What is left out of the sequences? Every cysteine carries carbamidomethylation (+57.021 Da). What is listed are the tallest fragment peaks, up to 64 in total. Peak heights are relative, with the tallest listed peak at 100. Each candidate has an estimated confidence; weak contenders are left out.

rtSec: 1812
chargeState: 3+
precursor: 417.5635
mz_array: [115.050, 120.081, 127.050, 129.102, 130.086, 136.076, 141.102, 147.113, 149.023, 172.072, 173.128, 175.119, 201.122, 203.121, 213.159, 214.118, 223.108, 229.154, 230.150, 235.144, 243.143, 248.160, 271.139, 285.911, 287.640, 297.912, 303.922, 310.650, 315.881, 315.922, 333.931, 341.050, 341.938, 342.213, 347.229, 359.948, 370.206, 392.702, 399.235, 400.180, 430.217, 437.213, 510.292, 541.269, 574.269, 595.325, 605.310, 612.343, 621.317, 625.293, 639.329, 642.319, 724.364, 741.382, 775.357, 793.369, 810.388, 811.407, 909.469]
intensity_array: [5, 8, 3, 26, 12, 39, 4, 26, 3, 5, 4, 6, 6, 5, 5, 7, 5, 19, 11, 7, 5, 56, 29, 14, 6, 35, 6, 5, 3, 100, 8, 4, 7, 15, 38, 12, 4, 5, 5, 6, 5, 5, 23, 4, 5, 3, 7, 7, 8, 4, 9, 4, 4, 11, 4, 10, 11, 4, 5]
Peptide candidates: {"VK[+114.0429]VGNEYVTK": "99%"}
Molecular formula: C55H91N15O18
Monoisotopic mass: 1249.6667 Da
Precursor mass error: +1.6 ppm
Identified fragments: y1 = 147.113, y2 = 248.160, y3 = 347.229, y4 = 510.292, y5 = 639.329, y7 = 810.388, y8 = 909.469, b2 = 342.213, b5 = 612.343, b6 = 741.382, y1-H2O = 129.102, y1-NH3 = 130.086, y2-H2O = 230.150, y5-H2O = 621.317, y7-NH3 = 793.369, b5-NH3 = 595.325, b6-NH3 = 724.364, int GN = 172.072, int VT-CO = 173.128, int VT = 201.122, int VGN = 271.139, int K[+114.0429]VG = 399.235, int VGNE = 400.180, imm Y = 136.076

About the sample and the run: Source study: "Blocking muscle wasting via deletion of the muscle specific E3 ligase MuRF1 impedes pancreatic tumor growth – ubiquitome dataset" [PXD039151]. organism=Mus musculus. The study asks whether the muscle-specific E3 ubiquitin ligase MuRF1 is required for muscle wasting caused by pancreatic cancer. Wild-type and MuRF1 knockout mice received orthotopic KPC pancreatic tumor cells or saline (sham), and tibialis anterior muscles were collected over tumor progression. This dataset covers the ubiquitinome, measured on pooled muscle samples per group. Conditions of this sample: material: tibialis anterior muscle (pooled); extract: diGly (K-ε-GG) ubiquitin remnant peptide enrichment. Enzyme used for proteolysis: trypsin. The instrument in this experiment was Orbitrap Fusion Lumos; ions were fragmented by HCD.